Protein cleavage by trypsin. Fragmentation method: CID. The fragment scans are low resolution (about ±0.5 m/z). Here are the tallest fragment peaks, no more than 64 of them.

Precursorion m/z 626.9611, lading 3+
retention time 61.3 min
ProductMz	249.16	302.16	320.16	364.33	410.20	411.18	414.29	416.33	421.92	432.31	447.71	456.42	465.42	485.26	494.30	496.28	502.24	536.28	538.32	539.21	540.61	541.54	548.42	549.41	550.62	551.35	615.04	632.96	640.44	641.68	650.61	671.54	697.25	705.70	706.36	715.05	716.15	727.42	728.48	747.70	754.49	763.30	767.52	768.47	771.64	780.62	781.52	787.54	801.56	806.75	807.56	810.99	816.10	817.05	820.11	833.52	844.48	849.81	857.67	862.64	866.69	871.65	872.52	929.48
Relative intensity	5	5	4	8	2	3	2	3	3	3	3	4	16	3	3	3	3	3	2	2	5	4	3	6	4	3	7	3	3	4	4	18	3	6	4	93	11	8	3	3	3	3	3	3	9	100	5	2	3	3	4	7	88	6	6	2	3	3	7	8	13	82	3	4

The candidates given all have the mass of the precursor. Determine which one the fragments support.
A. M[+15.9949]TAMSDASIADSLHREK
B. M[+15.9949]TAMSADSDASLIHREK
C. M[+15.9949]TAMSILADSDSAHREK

C, namely M[+15.9949]TAMSILADSDSAHREK.

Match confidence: 99%
Matched peaks: 432.31 y3; 640.44 y5; 727.42 y6; 929.48 y8; 465.42 y8²⁺; 671.54 y12²⁺; 715.05 y13²⁺; 780.62 y14²⁺; 816.10 y15²⁺; 249.16 b2; 320.16 b3; 771.64 y14-H2O²⁺; 866.69 y16²⁺ or b16²⁺; 728.48 y6 13C